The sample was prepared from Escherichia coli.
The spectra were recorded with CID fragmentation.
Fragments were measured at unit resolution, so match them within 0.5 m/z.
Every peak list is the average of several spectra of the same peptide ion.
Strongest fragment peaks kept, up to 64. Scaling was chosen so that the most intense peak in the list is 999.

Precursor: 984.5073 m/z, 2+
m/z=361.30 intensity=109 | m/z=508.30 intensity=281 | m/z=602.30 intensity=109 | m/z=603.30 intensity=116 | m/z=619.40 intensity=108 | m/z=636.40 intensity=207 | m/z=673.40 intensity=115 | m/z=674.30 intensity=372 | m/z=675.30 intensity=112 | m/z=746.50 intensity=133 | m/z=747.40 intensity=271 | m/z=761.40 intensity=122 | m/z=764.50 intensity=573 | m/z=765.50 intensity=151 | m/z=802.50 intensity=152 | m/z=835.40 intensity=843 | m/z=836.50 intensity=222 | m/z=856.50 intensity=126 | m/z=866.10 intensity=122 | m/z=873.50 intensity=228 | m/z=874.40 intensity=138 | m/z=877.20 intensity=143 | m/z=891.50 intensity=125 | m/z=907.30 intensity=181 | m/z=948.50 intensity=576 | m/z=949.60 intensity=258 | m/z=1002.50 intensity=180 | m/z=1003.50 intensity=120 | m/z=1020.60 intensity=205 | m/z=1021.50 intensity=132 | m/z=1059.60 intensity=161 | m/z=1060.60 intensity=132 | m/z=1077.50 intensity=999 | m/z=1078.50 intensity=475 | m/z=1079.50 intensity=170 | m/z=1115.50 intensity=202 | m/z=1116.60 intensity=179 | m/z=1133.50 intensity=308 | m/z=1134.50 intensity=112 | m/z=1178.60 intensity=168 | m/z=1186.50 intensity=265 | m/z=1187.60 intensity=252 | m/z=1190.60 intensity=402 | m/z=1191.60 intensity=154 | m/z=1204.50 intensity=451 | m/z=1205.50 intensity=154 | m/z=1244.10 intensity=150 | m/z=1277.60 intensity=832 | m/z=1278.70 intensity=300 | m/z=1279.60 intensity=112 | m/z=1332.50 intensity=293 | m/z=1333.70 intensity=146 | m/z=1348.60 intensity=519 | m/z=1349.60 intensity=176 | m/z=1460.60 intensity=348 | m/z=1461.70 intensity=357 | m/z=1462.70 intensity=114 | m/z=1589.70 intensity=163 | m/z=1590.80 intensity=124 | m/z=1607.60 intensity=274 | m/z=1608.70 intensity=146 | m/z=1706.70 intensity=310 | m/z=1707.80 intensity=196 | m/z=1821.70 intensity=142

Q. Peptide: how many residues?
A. A total of 18 residues.

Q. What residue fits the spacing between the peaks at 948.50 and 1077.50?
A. The gap equals 129.00 and corresponds to glutamate (E), which has a residue mass of 129.04.

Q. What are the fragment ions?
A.
361.30  y3+
508.30  y4+
602.30  b6-H2O+
603.30  b6-NH3+
636.40  y5+
673.40  b7-H2O+
674.30  b7-NH3+
675.30  b7-NH3+ isotope
761.40  b8-NH3+
764.50  y6+
765.50  y6+ isotope
835.40  y7+
836.50  y7+ isotope
873.50  b9-H2O+
877.20  y16++
891.50  b9+
948.50  y8+
949.60  y8+ isotope
1002.50  b10-H2O+
1003.50  b10-H2O+ isotope
1020.60  b10+
1021.50  b10+ isotope
1077.50  y9+
1078.50  y9+ isotope
1115.50  b11-H2O+
1116.60  b11-H2O+ isotope
1133.50  b11+
1134.50  b11+ isotope
1186.50  b12-H2O+
1190.60  y10+
1191.60  y10+ isotope
1204.50  b12+
1205.50  b12+ isotope
1277.60  y11+
1278.70  y11+ isotope
1332.50  b13+
1333.70  b13+ isotope
1348.60  y12+
1349.60  y12+ isotope
1460.60  b14+
1461.70  y13+
1462.70  y13+ isotope
1589.70  y15+ or b15-H2O+
1607.60  b15+
1608.70  b15+ isotope
1706.70  b16+
1707.80  b16+ isotope
1821.70  b17+

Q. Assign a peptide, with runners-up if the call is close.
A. NTYGALASLELAQQFVDK
Estimated confidence: very strong
Next best: none in contention

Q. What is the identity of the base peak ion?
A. The ion at m/z 1077.50 is y9+, corresponding to the last 9 residues (ELAQQFVDK), charge 1+.

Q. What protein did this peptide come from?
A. Ancillary SecYEG translocon subunit (yfgM, P76576), residues 84 to 101.

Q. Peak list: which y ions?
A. y3, y4, y5, y6, y7, y8, y9, y10, y11, y12, y13 and y16.